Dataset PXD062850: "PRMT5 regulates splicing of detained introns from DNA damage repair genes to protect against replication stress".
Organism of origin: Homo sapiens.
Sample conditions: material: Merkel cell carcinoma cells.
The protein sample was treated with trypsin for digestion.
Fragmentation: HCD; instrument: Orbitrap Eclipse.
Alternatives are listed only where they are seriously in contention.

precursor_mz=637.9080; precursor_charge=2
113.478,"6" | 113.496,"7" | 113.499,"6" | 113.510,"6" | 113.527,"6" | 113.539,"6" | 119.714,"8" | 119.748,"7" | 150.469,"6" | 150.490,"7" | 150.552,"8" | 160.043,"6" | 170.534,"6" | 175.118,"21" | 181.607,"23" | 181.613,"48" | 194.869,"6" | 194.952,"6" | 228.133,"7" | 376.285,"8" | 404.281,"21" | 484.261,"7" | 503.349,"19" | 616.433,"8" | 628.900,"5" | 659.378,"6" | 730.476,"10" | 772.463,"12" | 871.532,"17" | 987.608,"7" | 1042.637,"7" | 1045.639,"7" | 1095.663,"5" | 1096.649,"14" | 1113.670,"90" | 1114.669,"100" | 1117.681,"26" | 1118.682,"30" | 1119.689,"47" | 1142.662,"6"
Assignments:
- 175.118: y1
- 376.285: a1
- 404.281: b1
- 503.349: b2
- 616.433: b3
- 628.900: precursor-18^2+
- 659.378: y6
- 730.476: b4
- 772.463: y7
- 871.532: y8
- 987.608: b7
Shortlist: {"(tmtpro)-VVINISGLR": "99%"}
Chemical formula: C51[13C]7H104N14[15N]2O15 | Monoisotopic mass: 1273.8043 Da | Mass error: -2.2 ppm | Bond coverage: 6 of 8 | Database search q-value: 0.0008 | Measured neutral mass: 1273.801 Da